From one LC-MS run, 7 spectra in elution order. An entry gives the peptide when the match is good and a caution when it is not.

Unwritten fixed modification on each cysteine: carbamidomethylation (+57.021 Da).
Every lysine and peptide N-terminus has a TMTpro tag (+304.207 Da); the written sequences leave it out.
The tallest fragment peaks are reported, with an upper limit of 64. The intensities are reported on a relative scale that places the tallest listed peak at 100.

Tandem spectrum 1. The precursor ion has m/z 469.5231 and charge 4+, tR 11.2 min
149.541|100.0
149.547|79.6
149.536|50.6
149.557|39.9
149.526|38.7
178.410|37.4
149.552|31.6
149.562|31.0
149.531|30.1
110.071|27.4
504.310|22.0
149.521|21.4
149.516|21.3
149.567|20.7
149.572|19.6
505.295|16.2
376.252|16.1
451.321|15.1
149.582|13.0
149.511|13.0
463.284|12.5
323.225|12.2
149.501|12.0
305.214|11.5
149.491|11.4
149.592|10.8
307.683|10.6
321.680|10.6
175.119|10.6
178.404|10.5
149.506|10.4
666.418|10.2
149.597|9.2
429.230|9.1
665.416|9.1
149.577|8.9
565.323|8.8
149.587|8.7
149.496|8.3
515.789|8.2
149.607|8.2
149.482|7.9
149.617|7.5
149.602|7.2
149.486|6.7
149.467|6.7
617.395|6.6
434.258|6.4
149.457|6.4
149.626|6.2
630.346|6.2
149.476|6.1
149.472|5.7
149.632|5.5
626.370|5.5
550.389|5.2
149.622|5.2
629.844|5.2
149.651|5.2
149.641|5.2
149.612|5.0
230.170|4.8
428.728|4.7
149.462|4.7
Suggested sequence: none found

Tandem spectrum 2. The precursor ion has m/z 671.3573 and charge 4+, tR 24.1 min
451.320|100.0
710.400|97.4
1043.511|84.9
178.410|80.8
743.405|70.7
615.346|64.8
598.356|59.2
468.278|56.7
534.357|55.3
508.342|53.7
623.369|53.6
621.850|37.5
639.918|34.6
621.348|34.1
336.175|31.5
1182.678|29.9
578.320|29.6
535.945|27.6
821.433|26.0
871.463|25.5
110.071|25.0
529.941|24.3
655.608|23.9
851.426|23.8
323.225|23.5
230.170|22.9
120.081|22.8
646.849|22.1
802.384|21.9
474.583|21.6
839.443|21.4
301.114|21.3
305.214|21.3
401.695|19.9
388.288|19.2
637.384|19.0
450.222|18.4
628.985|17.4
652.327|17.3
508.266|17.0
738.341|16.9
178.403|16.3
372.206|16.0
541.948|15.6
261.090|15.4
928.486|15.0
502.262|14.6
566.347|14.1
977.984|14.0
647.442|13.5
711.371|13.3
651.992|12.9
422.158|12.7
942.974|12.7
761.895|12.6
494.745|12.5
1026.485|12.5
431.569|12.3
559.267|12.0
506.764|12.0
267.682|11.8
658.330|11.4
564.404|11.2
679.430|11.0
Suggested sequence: no confident match

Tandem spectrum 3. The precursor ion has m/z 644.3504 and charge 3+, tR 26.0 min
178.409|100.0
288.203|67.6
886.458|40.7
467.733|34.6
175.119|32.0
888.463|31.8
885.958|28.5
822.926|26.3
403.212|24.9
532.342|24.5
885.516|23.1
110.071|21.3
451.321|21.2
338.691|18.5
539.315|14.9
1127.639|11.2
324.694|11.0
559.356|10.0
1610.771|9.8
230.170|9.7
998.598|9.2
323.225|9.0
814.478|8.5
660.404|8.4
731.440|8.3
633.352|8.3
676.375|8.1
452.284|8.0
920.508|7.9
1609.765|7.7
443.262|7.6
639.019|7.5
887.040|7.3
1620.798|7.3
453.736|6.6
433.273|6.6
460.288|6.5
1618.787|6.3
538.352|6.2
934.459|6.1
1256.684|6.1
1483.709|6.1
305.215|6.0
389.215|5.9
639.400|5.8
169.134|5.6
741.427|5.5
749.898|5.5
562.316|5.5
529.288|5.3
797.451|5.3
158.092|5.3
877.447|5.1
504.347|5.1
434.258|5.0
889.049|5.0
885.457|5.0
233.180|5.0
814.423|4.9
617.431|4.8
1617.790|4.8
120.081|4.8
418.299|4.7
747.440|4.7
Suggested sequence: unidentified

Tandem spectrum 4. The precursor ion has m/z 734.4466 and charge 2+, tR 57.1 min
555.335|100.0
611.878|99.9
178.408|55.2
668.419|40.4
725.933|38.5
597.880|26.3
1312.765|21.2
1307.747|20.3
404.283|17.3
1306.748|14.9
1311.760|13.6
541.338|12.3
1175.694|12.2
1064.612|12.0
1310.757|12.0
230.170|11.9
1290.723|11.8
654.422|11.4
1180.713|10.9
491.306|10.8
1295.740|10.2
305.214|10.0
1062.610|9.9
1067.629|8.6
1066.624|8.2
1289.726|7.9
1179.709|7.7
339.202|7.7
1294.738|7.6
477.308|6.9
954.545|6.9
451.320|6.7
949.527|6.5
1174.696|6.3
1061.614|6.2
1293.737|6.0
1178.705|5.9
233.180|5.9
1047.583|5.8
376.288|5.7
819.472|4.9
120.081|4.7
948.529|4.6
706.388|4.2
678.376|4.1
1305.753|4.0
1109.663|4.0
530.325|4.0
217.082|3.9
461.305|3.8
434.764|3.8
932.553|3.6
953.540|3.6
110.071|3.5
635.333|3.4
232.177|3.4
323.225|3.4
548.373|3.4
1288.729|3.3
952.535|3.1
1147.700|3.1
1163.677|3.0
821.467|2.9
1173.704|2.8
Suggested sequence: no confident match

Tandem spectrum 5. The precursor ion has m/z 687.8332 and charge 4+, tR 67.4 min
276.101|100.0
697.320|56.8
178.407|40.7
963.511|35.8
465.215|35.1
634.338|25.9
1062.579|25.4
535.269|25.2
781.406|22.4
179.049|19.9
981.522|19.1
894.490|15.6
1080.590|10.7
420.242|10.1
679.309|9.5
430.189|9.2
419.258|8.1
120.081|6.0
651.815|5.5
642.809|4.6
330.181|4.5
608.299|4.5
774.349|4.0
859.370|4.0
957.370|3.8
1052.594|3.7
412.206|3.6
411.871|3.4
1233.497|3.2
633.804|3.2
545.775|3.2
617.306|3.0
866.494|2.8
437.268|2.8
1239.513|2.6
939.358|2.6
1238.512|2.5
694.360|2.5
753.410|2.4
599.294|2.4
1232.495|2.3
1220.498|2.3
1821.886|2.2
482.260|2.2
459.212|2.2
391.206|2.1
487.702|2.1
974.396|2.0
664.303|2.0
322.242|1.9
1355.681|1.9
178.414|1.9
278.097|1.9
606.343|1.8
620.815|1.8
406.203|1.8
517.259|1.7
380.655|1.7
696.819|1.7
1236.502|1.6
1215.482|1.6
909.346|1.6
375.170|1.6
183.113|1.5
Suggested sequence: no confident match

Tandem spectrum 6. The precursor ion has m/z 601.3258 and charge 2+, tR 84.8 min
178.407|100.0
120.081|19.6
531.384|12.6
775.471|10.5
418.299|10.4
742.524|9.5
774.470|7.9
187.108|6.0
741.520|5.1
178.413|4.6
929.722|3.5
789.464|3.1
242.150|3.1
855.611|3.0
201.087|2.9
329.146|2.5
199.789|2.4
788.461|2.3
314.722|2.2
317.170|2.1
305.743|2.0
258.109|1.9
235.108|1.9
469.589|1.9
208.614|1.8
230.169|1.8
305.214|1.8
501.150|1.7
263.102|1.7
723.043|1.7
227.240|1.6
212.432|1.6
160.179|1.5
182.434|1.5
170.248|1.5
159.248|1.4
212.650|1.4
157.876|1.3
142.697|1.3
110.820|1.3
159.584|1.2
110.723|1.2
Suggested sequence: no confident match

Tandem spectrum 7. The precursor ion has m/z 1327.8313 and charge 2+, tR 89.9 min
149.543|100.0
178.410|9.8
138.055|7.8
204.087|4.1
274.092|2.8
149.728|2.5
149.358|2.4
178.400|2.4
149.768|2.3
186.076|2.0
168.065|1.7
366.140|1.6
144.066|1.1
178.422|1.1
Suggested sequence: no confident match

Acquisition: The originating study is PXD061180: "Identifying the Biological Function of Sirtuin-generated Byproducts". Derived from Homo sapiens. The proteins were cleaved with trypsin. Setup: Orbitrap Fusion Lumos, HCD.